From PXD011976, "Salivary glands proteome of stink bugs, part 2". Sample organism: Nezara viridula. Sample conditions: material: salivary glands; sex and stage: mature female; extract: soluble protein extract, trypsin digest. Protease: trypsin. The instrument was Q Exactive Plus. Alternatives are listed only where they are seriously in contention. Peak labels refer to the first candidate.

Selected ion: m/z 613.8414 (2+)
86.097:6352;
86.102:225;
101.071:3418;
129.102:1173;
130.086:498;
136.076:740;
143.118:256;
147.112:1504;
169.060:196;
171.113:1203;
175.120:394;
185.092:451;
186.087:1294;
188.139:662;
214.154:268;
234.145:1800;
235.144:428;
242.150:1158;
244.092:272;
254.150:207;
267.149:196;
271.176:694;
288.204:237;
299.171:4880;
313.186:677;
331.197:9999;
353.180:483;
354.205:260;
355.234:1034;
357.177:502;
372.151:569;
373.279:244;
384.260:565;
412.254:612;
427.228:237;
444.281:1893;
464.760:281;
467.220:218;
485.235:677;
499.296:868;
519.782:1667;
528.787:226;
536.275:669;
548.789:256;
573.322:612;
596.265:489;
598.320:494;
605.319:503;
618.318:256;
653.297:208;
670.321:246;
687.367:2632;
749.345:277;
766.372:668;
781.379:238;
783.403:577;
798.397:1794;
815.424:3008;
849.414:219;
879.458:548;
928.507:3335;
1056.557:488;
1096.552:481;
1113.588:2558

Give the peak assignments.
ion	m/z
y1 +K	147.112
y2 +S	234.145
y3 +P	331.197
y4 +L	444.281
y5 +E	573.322
y6 +N	687.367
y7 +Q	815.424
y8 +L	928.507
y8^2+	464.760
y9 +Q	1056.557
y9^2+	528.787
y10 +G	1113.588
b2 +IG	171.113
b3 +Q	299.171
b4 +L	412.254
b7 +QNE	783.403
y1-H2O	129.102
y1-NH3	130.086
y3-H2O	313.186
y7-NH3	798.397
y9-H2O^2+	519.782
y10-NH3	1096.552
y10-NH3^2+	548.789
b7-NH3	766.372
b8-NH3	879.458
a2	143.118
a3	271.176
a4	384.260
int PS	185.092
int GQ	186.087
int QL-CO	214.154
int QL	242.150
int NE	244.092
int NEL	357.177
int QNE	372.151
int GQLQ	427.228
int LQNE	485.235
Imm-L/I	86.097
Imm-Q	101.071

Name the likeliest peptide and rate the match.
IGQLQNELPSK
How sure: confident, 99%
Also possible: nothing close

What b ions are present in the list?
b2, b3, b4 and b7.

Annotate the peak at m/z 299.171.
Peak at m/z 299.171, assigned b3: the first 3 residues (IGQ), charge 1+.